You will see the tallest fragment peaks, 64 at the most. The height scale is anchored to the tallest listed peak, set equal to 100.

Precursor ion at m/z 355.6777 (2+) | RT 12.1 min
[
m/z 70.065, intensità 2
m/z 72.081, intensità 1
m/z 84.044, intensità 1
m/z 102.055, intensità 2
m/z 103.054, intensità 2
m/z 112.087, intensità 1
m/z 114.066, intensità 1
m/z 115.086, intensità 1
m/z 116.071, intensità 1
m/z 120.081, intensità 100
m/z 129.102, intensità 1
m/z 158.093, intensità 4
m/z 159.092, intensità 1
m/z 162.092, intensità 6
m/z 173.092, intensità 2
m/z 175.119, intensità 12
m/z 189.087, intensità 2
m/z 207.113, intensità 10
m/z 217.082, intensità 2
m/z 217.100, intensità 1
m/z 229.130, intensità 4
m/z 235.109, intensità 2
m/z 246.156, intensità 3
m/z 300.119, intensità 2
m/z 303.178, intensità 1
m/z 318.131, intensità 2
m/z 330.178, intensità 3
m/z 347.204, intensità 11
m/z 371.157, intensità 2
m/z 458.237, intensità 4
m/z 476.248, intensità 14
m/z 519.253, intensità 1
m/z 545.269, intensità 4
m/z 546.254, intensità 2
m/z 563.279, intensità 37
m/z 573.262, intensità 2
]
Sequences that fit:
1) FSGSNAK - 0.65
2) FGSSNAK - 0.10
Two adjacent residues could be the other way round.
Observed mass: 709.341 Da
Ion assignments, taking the likeliest candidate: 476.25 -> y5; 563.28 -> y6; 235.11 -> b2; 129.10 -> y1-H2O; 458.24 -> y5-H2O; 545.27 -> y6-H2O; 546.25 -> y6-NH3; 217.10 -> b2-H2O; 207.11 -> a2; 120.08 -> immonium F

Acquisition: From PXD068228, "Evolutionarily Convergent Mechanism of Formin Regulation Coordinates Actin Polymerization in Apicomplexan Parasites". Organism(s): Toxoplasma gondii ME49. Sample details: strain: ME49; extract: in-gel tryptic digest. The enzyme used for digestion was trypsin. The experiment used Orbitrap Eclipse as its mass spectrometer.